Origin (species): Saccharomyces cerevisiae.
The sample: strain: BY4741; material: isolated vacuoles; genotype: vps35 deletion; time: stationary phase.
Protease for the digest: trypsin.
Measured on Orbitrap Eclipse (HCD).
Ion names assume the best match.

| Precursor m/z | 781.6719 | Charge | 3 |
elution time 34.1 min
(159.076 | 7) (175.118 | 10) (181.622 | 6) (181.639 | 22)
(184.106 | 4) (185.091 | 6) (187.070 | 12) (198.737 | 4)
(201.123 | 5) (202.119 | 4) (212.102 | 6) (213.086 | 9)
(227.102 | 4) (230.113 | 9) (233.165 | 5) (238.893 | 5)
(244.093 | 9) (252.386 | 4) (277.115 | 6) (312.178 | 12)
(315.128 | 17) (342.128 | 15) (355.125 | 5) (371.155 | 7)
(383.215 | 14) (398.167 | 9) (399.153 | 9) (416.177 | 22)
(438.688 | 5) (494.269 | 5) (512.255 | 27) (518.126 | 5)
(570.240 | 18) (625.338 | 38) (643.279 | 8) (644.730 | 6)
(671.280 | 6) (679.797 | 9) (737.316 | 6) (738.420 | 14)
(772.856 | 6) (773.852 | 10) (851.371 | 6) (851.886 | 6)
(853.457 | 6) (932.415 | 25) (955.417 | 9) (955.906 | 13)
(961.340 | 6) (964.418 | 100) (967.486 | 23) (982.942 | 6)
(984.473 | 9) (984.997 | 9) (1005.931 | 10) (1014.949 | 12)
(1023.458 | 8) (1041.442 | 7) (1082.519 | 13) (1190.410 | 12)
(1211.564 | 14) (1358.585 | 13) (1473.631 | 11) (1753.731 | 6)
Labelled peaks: y1 = 175.118; y2 = 312.178; y3 = 383.215; y4 = 512.255; y5 = 625.338; y6 = 738.420; y7 = 853.457; y8 = 967.486; y9 = 1082.519; y10 = 1211.564; y11 = 1358.585; y11++ = 679.797; y12 = 1473.631; y12++ = 737.316; y14++ = 851.371; y16++ = 964.418; y17++ = 1014.949; b2 = 187.070; b3 = 315.128; b4 = 416.177; y11-NH3++ = 671.280; y16-CH4SO++ = 932.415; y16-H2O++ = 955.417; y16-NH3++ = 955.906; y17-CH4SO++ = 982.942; y17-H2O++ = 1005.931; b4-H2O = 398.167; b4-NH3 = 399.153; a2 = 159.076; int QT-CO = 202.119; int QT-H2O = 212.102; int PE = 227.102; int QT = 230.113; int DQ = 244.093; int PED = 342.128; int PEDLD = 570.240
Peptide: ADQTPEDLDM[Oxidation]EDNDIIEAHR
Certainty: high
Alternative assignments: nothing close
Chemical formula: C94H147N27O41S | Error: -1.3 ppm | Explained intensity: 73% | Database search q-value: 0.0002 | Protein match: Ubiquitin-like protein SMT3 (SMT3, Q12306) | Location: 74-93 | Taxon: Saccharomyces cerevisiae | Stretches of unproven order: A1-D2, P5-E6, D7-L8